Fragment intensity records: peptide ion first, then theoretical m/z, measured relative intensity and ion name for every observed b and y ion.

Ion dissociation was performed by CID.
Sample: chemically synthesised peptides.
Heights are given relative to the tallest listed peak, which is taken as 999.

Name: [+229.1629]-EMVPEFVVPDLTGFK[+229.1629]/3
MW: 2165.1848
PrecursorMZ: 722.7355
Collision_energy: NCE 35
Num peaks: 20
376.276 336 y1
490.253 10 b2
523.344 285 y2
553.326 71 y8++
580.366 999 y3
589.322 61 b3
602.861 51 y9++
676.395 20 y10++
681.413 245 y4
686.374 31 b4
789.442 20 y12++
794.497 398 y5
815.417 51 b5
838.977 10 y13++
909.524 20 y6
962.485 122 b6
1006.577 662 y7
1061.554 122 b7
1105.646 31 y8
1160.622 510 b8

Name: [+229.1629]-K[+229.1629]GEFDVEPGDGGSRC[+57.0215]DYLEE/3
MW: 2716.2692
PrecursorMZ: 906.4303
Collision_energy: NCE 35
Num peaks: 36
387.250 60 b3++
460.784 20 b4++
518.297 719 b5++
567.832 190 b6++
587.428 20 b1
632.353 999 b7++
680.879 60 b8++
709.390 40 b9++
727.796 140 y13++
766.904 799 b10++
773.492 20 b3
795.414 30 b11++
823.925 20 b12++
841.852 10 y15++
867.441 10 b13++
920.561 10 b4
945.492 20 b14++
984.409 10 y7
1035.588 90 b5
1037.421 10 y18++
1065.932 10 y19++
1071.441 10 y8
1083.020 70 b16++
1128.463 20 y9
1134.656 60 b6
1164.552 90 b17++
1185.484 420 y10
1221.094 150 b18++
1263.698 220 b7
1285.615 40 b19++
1300.511 20 y11
1357.532 30 y12
1454.585 270 y13
1532.800 30 b10
1583.628 20 y14
1682.696 90 y15

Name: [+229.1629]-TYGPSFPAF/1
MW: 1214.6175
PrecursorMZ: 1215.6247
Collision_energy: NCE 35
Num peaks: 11
481.245 10 y4
494.281 110 b2
551.303 150 b3
648.355 20 b4
665.329 40 y6
722.351 40 y7
735.387 300 b5
882.456 999 b6
885.414 60 y8
979.509 40 b7
1050.546 470 b8

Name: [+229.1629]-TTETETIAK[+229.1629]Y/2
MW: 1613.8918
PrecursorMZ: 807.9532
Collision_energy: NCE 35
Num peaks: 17
331.218 70 b1
432.266 50 b2
539.339 160 y2
561.308 200 b3
610.376 300 y3
662.356 80 b4
717.416 999 b9++
723.460 110 y4
791.398 220 b5
824.508 210 y5
892.446 150 b6
953.551 110 y6
1005.530 160 b7
1054.598 260 y7
1076.567 160 b8
1183.641 70 y8
1284.688 150 y9

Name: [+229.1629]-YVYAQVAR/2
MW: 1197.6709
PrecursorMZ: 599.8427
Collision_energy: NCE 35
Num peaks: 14
175.119 50 y1
246.156 20 y2
345.224 20 y3
393.234 250 b1
473.283 30 y4
492.302 230 b2
544.320 110 y5
655.365 250 b3
707.383 290 y6
726.402 160 b4
806.452 360 y7
854.461 340 b5
953.529 999 b6
1024.567 230 b7

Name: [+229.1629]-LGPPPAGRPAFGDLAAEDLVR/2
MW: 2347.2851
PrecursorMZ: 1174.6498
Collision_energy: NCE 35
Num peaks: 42
343.254 10 b1
387.271 160 y3
400.276 20 b2
497.328 10 b3
502.298 80 y4
631.341 20 y5
674.390 20 b12++
687.357 10 y13++
702.378 20 y6
731.904 110 b13++
762.471 50 b6
765.407 10 y14++
773.415 40 y7
788.446 20 b14++
793.918 10 y15++
819.493 30 b7
823.964 40 b15++
829.436 20 y16++
859.483 10 b16++
886.499 829 y8
924.004 20 b17++
975.016 90 y19++
975.594 150 b8
981.518 200 b18++
1001.526 50 y9
1003.526 90 y20++
1038.060 140 b19++
1058.548 50 y10
1087.594 130 b20++
1143.684 380 b10
1205.616 30 y11
1276.653 30 y12
1290.752 30 b11
1347.773 30 b12
1373.706 200 y13
1462.800 999 b13
1575.885 30 b14
1586.828 10 y15
1646.922 30 b15
1717.959 20 b16
1847.001 130 b17
1962.028 420 b18

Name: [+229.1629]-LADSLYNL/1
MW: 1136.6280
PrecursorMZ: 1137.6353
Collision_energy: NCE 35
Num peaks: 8
343.254 111 b1
414.291 127 b2
529.318 999 b3
616.350 412 b4
729.434 571 b5
795.388 63 y7
892.498 460 b6
1006.541 270 b7

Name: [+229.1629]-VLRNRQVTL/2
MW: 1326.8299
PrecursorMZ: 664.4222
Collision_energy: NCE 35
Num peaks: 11
329.239 39 b1
434.788 118 b5++
442.323 39 b2
443.764 20 y7++
498.817 39 b6++
548.351 98 b7++
598.424 157 b3
616.378 999 y5
712.467 39 b4
730.421 59 y6
868.568 20 b5

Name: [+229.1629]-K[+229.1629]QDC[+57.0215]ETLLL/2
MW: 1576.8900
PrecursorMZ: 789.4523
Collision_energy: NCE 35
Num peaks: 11
560.297 100 b5++
587.428 20 b1
588.360 30 y5
610.821 370 b6++
667.363 689 b7++
715.487 30 b2
723.905 999 b8++
748.391 10 y6
830.514 100 b3
1119.587 20 b5
1333.719 10 b7

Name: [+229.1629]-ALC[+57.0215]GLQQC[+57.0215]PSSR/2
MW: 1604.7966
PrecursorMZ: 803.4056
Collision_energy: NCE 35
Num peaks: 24
262.151 44 y2
301.207 710 b1
349.183 22 y3
414.291 533 b2
431.695 44 y7++
446.236 599 y4
488.237 67 y8++
516.748 200 y9++
574.322 444 b3
606.266 488 y5
631.344 444 b4
653.306 111 y11++
734.325 377 y6
744.428 799 b5
862.384 511 y7
872.486 666 b6
975.468 155 y8
1000.545 644 b7
1032.489 821 y9
1160.575 777 b8
1192.520 999 y10
1305.604 843 y11
1344.660 67 b10
1431.692 222 b11

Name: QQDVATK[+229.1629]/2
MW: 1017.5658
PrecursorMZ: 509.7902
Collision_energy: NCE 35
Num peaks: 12
257.124 40 b2
372.151 20 b3
376.276 350 y1
381.732 20 y5++
445.761 30 y6++
471.220 100 b4
477.323 869 y2
542.257 60 b5
548.361 999 y3
643.305 20 b6
647.429 80 y4
762.456 150 y5

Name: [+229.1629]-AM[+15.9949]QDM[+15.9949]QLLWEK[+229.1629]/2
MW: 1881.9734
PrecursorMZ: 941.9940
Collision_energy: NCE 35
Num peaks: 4
376.276 500 y1
505.318 250 y2
691.328 999 b4
1192.660 500 y7

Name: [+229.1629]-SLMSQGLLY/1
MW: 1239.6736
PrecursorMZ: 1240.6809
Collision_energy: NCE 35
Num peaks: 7
430.286 80 b2
561.327 180 b3
648.359 120 b4
776.417 270 b5
833.439 509 b6
946.523 969 b7
1059.607 999 b8

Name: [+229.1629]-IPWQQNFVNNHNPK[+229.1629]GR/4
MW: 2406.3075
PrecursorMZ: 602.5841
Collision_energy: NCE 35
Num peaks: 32
229.489 10 y4+++
313.189 20 y6+++
343.254 440 b1
389.218 20 y8+++
400.751 50 y5++
422.241 50 y9+++
440.307 50 b2
469.280 70 y6++
471.263 100 y10+++
509.278 160 y11+++
526.302 80 y7++
551.964 110 y12+++
583.323 679 y8++
589.398 170 y3
594.650 120 y13+++
626.386 340 b3
632.857 949 y9++
656.677 10 y14+++
686.451 30 y4
689.027 120 y15+++
706.391 679 y10++
726.065 40 b14+++
745.073 40 b15+++
754.445 430 b4
763.413 999 y11++
804.418 30 b11++
827.442 679 y12++
861.439 40 b12++
882.503 120 b5
891.471 40 y13++
996.546 40 b6
1143.615 10 b7